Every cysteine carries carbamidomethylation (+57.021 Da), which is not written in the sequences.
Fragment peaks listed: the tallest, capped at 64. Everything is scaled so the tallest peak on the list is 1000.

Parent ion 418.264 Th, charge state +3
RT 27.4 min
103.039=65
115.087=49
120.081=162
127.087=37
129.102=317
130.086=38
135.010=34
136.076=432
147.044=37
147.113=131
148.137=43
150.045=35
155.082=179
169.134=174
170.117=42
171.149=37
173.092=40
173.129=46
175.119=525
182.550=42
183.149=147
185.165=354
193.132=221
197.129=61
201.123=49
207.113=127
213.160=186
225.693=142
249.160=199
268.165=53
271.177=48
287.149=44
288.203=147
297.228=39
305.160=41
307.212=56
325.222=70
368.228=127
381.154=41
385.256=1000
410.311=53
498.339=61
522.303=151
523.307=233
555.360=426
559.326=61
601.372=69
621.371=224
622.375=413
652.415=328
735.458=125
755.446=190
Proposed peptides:
#1 YLKPVPGLPLR: 0.99
Modifications: none; Formula: C61H101N15O13; Monoisotopic mass: 1251.7703 Da; Intensity explained: 55%; Cleavages seen: 6 of 10; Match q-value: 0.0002; Protein's organism: Mus musculus; Residues whose order the peaks leave open: Y1-V5
Fragment assignments:
103.039=65 (?)
115.087=49 (?)
120.081=162 (?)
127.087=37 (int(PG-CO))
129.102=317 (?)
130.086=38 (?)
135.010=34 (?)
136.076=432 (immonium Y)
147.044=37 (?)
147.113=131 (?)
148.137=43 (?)
150.045=35 (?)
155.082=179 (int(PG))
169.134=174 (int(PV-CO))
170.117=42 (?)
171.149=37 (?)
173.092=40 (?)
173.129=46 (?)
175.119=525 (y1)
182.550=42 (?)
183.149=147 (?)
185.165=354 (?)
193.132=221 (y3(2+))
197.129=61 (int(PV))
201.123=49 (?)
207.113=127 (?)
213.160=186 (?)
225.693=142 (?)
249.160=199 (a2)
268.165=53 (int(PGL))
271.177=48 (y2-NH3)
287.149=44 (?)
288.203=147 (y2)
297.228=39 (?)
305.160=41 (?)
307.212=56 (?)
325.222=70 (int(KPV))
368.228=127 (y3-NH3)
381.154=41 (?)
385.256=1000 (y3)
410.311=53 (?)
498.339=61 (y4)
522.303=151 (?)
523.307=233 (?)
555.360=426 (y5)
559.326=61 (?)
601.372=69 (b5)
621.371=224 (?)
622.375=413 (?)
652.415=328 (y6)
735.458=125 (?)
755.446=190 (b7)

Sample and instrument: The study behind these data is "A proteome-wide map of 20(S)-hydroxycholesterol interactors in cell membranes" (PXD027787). Source species: Mus musculus. The protein sample was treated with trypsin for digestion. Fragmentation type: HCD.